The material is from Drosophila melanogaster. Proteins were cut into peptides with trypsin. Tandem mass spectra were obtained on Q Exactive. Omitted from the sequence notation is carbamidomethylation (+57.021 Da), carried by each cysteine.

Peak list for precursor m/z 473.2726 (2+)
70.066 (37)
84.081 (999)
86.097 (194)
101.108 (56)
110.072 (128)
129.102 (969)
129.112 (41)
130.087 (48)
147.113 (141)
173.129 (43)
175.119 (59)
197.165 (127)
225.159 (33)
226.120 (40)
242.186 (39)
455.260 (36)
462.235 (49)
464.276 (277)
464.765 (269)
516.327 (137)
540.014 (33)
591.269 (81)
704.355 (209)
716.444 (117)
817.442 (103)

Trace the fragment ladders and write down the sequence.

At charge 2+, a precursor m/z of 473.2726 gives a neutral mass of 944.531 Da.

y series read C-terminus first; origin at water plus a proton (19.018):
y1 147.113: +128.095 = K
y(n) 462.235: +315.122 = perhaps E + W (order unknown)
y(n) 591.269: +129.034 = E
y(n) 704.355: +113.086 = L/I
y(n) 817.442: +113.087 = L/I
MH+ exceeds the last y ion by 128.10, corresponding to K

What the steps support is KLLE[gap 315.122]K; they leave the rest open. Each L may be isoleucine.

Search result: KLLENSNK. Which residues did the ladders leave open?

- NSN: calculated 315.118, observed 315.122
The whole peptide comes to 944.529 Da, against 944.531 measured.

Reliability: 0.99
Peaks accounted for:
84.081 → imm K-17
86.097 → imm L/I
101.108 → a1
129.102 → y1-18
130.087 → y1-17
147.113 → y1
225.159 → b2-17
242.186 → b2
462.235 → y4
464.765 → precursor-17^2
591.269 → y5
704.355 → y6
817.442 → y7